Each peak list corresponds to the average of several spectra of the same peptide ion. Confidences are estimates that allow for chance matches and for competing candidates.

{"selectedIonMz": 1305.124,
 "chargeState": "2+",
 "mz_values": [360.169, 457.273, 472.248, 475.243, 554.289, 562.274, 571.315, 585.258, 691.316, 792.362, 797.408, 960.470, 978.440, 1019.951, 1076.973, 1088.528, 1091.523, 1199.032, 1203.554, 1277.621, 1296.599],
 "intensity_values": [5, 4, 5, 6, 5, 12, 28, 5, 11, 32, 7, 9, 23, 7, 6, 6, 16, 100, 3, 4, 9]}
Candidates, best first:
1) LVPFNPEYQDESVLWTESGDVGK (prob. 0.99)
PTMs: none | Theoretical neutral mass: 2608.2333 Da | Backbone bonds with an ion: 14 of 22 | Stretches of unproven order: L1-V2, P3-F4, P6-E7, S12-V13, G19-K23
Annotated peaks:
457.273	b4
475.243	y5
554.289	b5-NH3
562.274	y6
571.315	b5
585.258	int. PFNPE
691.316	y7
792.362	y8
797.408	b7
960.470	b8
978.440	y9
1019.951	y18^2
1076.973	y19^2
1088.528	b9
1091.523	y10
1199.032	y21^2
1203.554	b10
1277.621	y12
1296.599	parent-NH3^2

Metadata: Sample species: Zea mays. Peptide fragmentation: CID.